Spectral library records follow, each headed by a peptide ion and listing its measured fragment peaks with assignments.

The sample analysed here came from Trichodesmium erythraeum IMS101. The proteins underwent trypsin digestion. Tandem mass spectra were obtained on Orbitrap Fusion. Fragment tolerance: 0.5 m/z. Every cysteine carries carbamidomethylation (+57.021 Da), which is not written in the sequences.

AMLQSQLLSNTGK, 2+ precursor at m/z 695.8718
* m/z: 127.5, height: 44
* m/z: 129.1, height: 16, ion: y1-18
* m/z: 136.0, height: 43
* m/z: 147.0, height: 19, ion: y1
* m/z: 175.0, height: 69, ion: a2
* m/z: 203.0, height: 70, ion: b2
* m/z: 204.1, height: 32, ion: y2
* m/z: 216.1, height: 18
* m/z: 217.0, height: 16
* m/z: 227.0, height: 17
* m/z: 242.1, height: 38
* m/z: 244.1, height: 15
* m/z: 271.1, height: 16
* m/z: 283.1, height: 16
* m/z: 305.1, height: 21, ion: y3
* m/z: 316.1, height: 18, ion: b3
* m/z: 327.1, height: 24
* m/z: 329.1, height: 28
* m/z: 331.2, height: 19
* m/z: 419.2, height: 28, ion: y4
* m/z: 423.0, height: 17
* m/z: 440.1, height: 32
* m/z: 457.0, height: 16
* m/z: 471.1, height: 18
* m/z: 503.1, height: 19, ion: a5
* m/z: 505.2, height: 14
* m/z: 506.2, height: 84, ion: y5
* m/z: 507.2, height: 18, ion: y5 M+1
* m/z: 529.2, height: 23
* m/z: 529.7, height: 15
* m/z: 537.1, height: 14
* m/z: 541.5, height: 16
* m/z: 584.2, height: 17
* m/z: 584.8, height: 16
* m/z: 619.3, height: 71, ion: y6
* m/z: 625.3, height: 24
* m/z: 712.3, height: 25
* m/z: 712.8, height: 20
* m/z: 713.2, height: 21
* m/z: 718.2, height: 14
* m/z: 732.3, height: 50, ion: y7
* m/z: 733.3, height: 19, ion: y7 M+1
* m/z: 744.2, height: 17
* m/z: 748.3, height: 31
* m/z: 790.3, height: 19
* m/z: 790.8, height: 15
* m/z: 843.4, height: 19, ion: y8-17
* m/z: 847.4, height: 43
* m/z: 847.9, height: 36
* m/z: 848.4, height: 25
* m/z: 850.3, height: 15
* m/z: 860.4, height: 24, ion: y8
* m/z: 861.5, height: 15, ion: y8 M+1
* m/z: 902.9, height: 21
* m/z: 911.8, height: 36
* m/z: 912.3, height: 29
* m/z: 912.9, height: 23
* m/z: 930.4, height: 23
* m/z: 947.4, height: 100, ion: y9
* m/z: 948.5, height: 47, ion: y9 M+1
* m/z: 1057.5, height: 14, ion: y10-18
* m/z: 1058.5, height: 20, ion: a10 or y10-17
* m/z: 1075.4, height: 34, ion: y10
* m/z: 1188.6, height: 14, ion: y11
Confidence: 0.99

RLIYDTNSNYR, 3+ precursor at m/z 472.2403
* m/z: 129.2, height: 40, ion: a1
* m/z: 136.0, height: 55, ion: imm. Y
* m/z: 137.0, height: 29
* m/z: 166.1, height: 35
* m/z: 175.1, height: 32, ion: y1
* m/z: 183.1, height: 28
* m/z: 201.1, height: 28
* m/z: 211.1, height: 22
* m/z: 214.1, height: 25
* m/z: 253.1, height: 23, ion: b2-17
* m/z: 277.6, height: 22
* m/z: 288.3, height: 24
* m/z: 301.0, height: 25
* m/z: 312.1, height: 52
* m/z: 321.1, height: 39
* m/z: 326.0, height: 29
* m/z: 329.1, height: 21
* m/z: 341.8, height: 22
* m/z: 349.5, height: 22
* m/z: 358.1, height: 25
* m/z: 360.1, height: 24
* m/z: 365.0, height: 23
* m/z: 369.7, height: 23
* m/z: 383.2, height: 78, ion: b3
* m/z: 384.3, height: 38
* m/z: 386.3, height: 21
* m/z: 389.1, height: 23
* m/z: 397.2, height: 56
* m/z: 399.0, height: 22
* m/z: 413.3, height: 47
* m/z: 415.2, height: 64
* m/z: 427.0, height: 22
* m/z: 433.7, height: 25
* m/z: 435.1, height: 34, ion: y7^2
* m/z: 448.2, height: 22
* m/z: 452.2, height: 22, ion: y3
* m/z: 455.0, height: 37
* m/z: 518.2, height: 43
* m/z: 519.0, height: 38
* m/z: 520.0, height: 33
* m/z: 526.2, height: 21
* m/z: 530.3, height: 23, ion: b9-18^2
* m/z: 538.6, height: 22
* m/z: 539.2, height: 72, ion: y4
* m/z: 540.2, height: 61
* m/z: 546.3, height: 37, ion: b4
* m/z: 556.1, height: 22
* m/z: 562.2, height: 27
* m/z: 576.1, height: 21
* m/z: 585.1, height: 43
* m/z: 589.2, height: 22
* m/z: 590.3, height: 29
* m/z: 594.2, height: 39
* m/z: 601.3, height: 53
* m/z: 632.2, height: 33
* m/z: 636.3, height: 49
* m/z: 637.2, height: 24
* m/z: 653.2, height: 31, ion: y5
* m/z: 661.4, height: 55, ion: b5
* m/z: 662.2, height: 60
* m/z: 702.3, height: 100
* m/z: 737.3, height: 42
* m/z: 852.2, height: 27
* m/z: 929.4, height: 21
Confidence: 0.99

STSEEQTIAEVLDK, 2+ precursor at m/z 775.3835
* m/z: 143.1, height: 20
* m/z: 147.1, height: 16, ion: y1
* m/z: 161.1, height: 30, ion: a2
* m/z: 171.0, height: 34, ion: b2-18
* m/z: 185.2, height: 11
* m/z: 189.0, height: 50, ion: b2
* m/z: 199.1, height: 16
* m/z: 201.0, height: 18
* m/z: 212.1, height: 11
* m/z: 213.1, height: 12
* m/z: 217.0, height: 38
* m/z: 240.0, height: 31
* m/z: 241.0, height: 14
* m/z: 258.0, height: 43, ion: b3-18
* m/z: 259.0, height: 13
* m/z: 262.1, height: 44, ion: y2
* m/z: 300.0, height: 27
* m/z: 314.1, height: 13
* m/z: 324.0, height: 13
* m/z: 328.0, height: 17
* m/z: 341.1, height: 21
* m/z: 342.1, height: 14
* m/z: 346.1, height: 25
* m/z: 359.1, height: 17
* m/z: 369.1, height: 27
* m/z: 375.2, height: 60, ion: y3
* m/z: 387.1, height: 24, ion: b4-18
* m/z: 397.1, height: 16
* m/z: 413.1, height: 17
* m/z: 415.1, height: 22
* m/z: 454.1, height: 12
* m/z: 474.2, height: 71, ion: y4
* m/z: 475.2, height: 16, ion: y4 M+1
* m/z: 498.1, height: 12
* m/z: 514.2, height: 12
* m/z: 516.1, height: 12, ion: b5-18
* m/z: 526.2, height: 15
* m/z: 543.2, height: 13
* m/z: 545.3, height: 11
* m/z: 557.2, height: 11
* m/z: 575.2, height: 14
* m/z: 585.2, height: 12, ion: y5-18
* m/z: 603.3, height: 43, ion: y5
* m/z: 604.3, height: 13, ion: y5 M+1
* m/z: 609.2, height: 11
* m/z: 674.3, height: 100, ion: y6
* m/z: 675.3, height: 31, ion: y6 M+1
* m/z: 747.3, height: 20
* m/z: 787.3, height: 56, ion: y7
* m/z: 788.3, height: 22, ion: y7 M+1
* m/z: 860.4, height: 27
* m/z: 870.3, height: 11
* m/z: 888.3, height: 82, ion: y8
* m/z: 888.8, height: 11
* m/z: 889.4, height: 28
* m/z: 973.5, height: 16
* m/z: 998.4, height: 12, ion: y9-18
* m/z: 999.4, height: 26, ion: y9-17
* m/z: 1016.4, height: 39, ion: y9
* m/z: 1017.4, height: 17, ion: y9 M+1
* m/z: 1128.5, height: 11, ion: y10-17
* m/z: 1145.5, height: 31, ion: y10
* m/z: 1146.5, height: 18, ion: y10 M+1
* m/z: 1361.6, height: 14, ion: y12
Confidence: 0.99

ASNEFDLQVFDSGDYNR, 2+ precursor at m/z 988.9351
* m/z: 136.0, height: 21, ion: imm. Y
* m/z: 175.1, height: 36, ion: y1
* m/z: 227.0, height: 29
* m/z: 244.0, height: 40
* m/z: 245.0, height: 20
* m/z: 254.0, height: 27
* m/z: 272.1, height: 30, ion: y2-17
* m/z: 314.0, height: 24
* m/z: 329.1, height: 20
* m/z: 331.1, height: 23
* m/z: 342.1, height: 42
* m/z: 357.1, height: 28
* m/z: 374.1, height: 19, ion: a4
* m/z: 385.0, height: 25, ion: b4-17
* m/z: 402.2, height: 35, ion: b4
* m/z: 403.1, height: 27
* m/z: 444.1, height: 34
* m/z: 452.1, height: 91, ion: y3
* m/z: 453.1, height: 25, ion: y3 M+1
* m/z: 504.1, height: 36
* m/z: 527.4, height: 20
* m/z: 538.1, height: 19
* m/z: 593.3, height: 19
* m/z: 624.1, height: 25, ion: y5
* m/z: 641.0, height: 19
* m/z: 646.2, height: 19, ion: b6-18
* m/z: 711.2, height: 100, ion: y6
* m/z: 711.8, height: 23
* m/z: 712.2, height: 80
* m/z: 778.1, height: 26
* m/z: 788.5, height: 21, ion: y13^2
* m/z: 794.9, height: 24
* m/z: 798.1, height: 44
* m/z: 807.3, height: 60
* m/z: 826.2, height: 29, ion: y7
* m/z: 827.2, height: 27
* m/z: 868.4, height: 21
* m/z: 910.2, height: 33, ion: y15^2
* m/z: 913.7, height: 20
* m/z: 926.6, height: 29
* m/z: 927.6, height: 26
* m/z: 937.8, height: 28
* m/z: 956.2, height: 21
* m/z: 958.5, height: 24
* m/z: 968.4, height: 19
* m/z: 973.3, height: 87, ion: y8
* m/z: 974.2, height: 52, ion: y8 M+1
* m/z: 978.3, height: 22
* m/z: 1011.0, height: 21
* m/z: 1013.4, height: 21
* m/z: 1072.4, height: 80, ion: y9
* m/z: 1073.4, height: 71
* m/z: 1074.3, height: 24
* m/z: 1166.4, height: 19
* m/z: 1183.4, height: 39, ion: y10-17
* m/z: 1184.4, height: 48
* m/z: 1200.4, height: 45, ion: y10
* m/z: 1201.4, height: 32, ion: y10 M+1
* m/z: 1313.5, height: 39, ion: y11
* m/z: 1314.5, height: 54
* m/z: 1428.5, height: 33, ion: y12
* m/z: 1429.6, height: 32, ion: y12 M+1
* m/z: 1575.6, height: 23, ion: y13
* m/z: 1576.5, height: 20, ion: y13 M+1
Confidence: 0.99

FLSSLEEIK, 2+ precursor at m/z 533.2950
* m/z: 129.1, height: 6, ion: y1-18
* m/z: 130.1, height: 5
* m/z: 136.0, height: 7
* m/z: 137.1, height: 5
* m/z: 137.4, height: 6
* m/z: 137.9, height: 12
* m/z: 147.1, height: 9, ion: y1
* m/z: 173.1, height: 3
* m/z: 175.0, height: 5
* m/z: 187.1, height: 3
* m/z: 201.0, height: 5
* m/z: 225.0, height: 3
* m/z: 233.1, height: 91, ion: a2
* m/z: 234.1, height: 12
* m/z: 243.1, height: 5
* m/z: 248.1, height: 3
* m/z: 249.1, height: 3
* m/z: 259.0, height: 8
* m/z: 260.1, height: 18, ion: y2
* m/z: 261.1, height: 19, ion: b2
* m/z: 262.1, height: 3
* m/z: 270.0, height: 9
* m/z: 283.0, height: 3
* m/z: 288.1, height: 4
* m/z: 330.1, height: 6, ion: b3-18
* m/z: 354.1, height: 3
* m/z: 371.1, height: 8, ion: y3-18
* m/z: 372.1, height: 12, ion: y3-17
* m/z: 389.2, height: 12, ion: y3
* m/z: 390.0, height: 4, ion: y3 M+1
* m/z: 399.1, height: 6
* m/z: 411.1, height: 3
* m/z: 417.1, height: 13, ion: b4-18
* m/z: 418.1, height: 3, ion: b4-18 M+1
* m/z: 435.0, height: 3
* m/z: 459.1, height: 8
* m/z: 460.1, height: 4
* m/z: 485.2, height: 5
* m/z: 500.2, height: 6, ion: y4-18
* m/z: 501.2, height: 4
* m/z: 510.1, height: 6
* m/z: 516.2, height: 4
* m/z: 518.2, height: 14, ion: y4
* m/z: 528.1, height: 10
* m/z: 528.7, height: 3
* m/z: 529.2, height: 4
* m/z: 546.2, height: 22
* m/z: 547.1, height: 6
* m/z: 613.2, height: 3, ion: y5-18
* m/z: 631.2, height: 11, ion: y5
* m/z: 632.3, height: 4, ion: y5 M+1
* m/z: 641.2, height: 4
* m/z: 659.3, height: 8, ion: b6-18
* m/z: 718.3, height: 13, ion: y6
* m/z: 719.3, height: 3, ion: y6 M+1
* m/z: 787.3, height: 6, ion: y7-18
* m/z: 805.3, height: 100, ion: y7
* m/z: 805.9, height: 5
* m/z: 806.3, height: 38
* m/z: 807.3, height: 4
* m/z: 815.2, height: 3
* m/z: 900.4, height: 4, ion: y8-18
* m/z: 918.4, height: 10, ion: y8
* m/z: 919.4, height: 7, ion: b8
Confidence: 0.99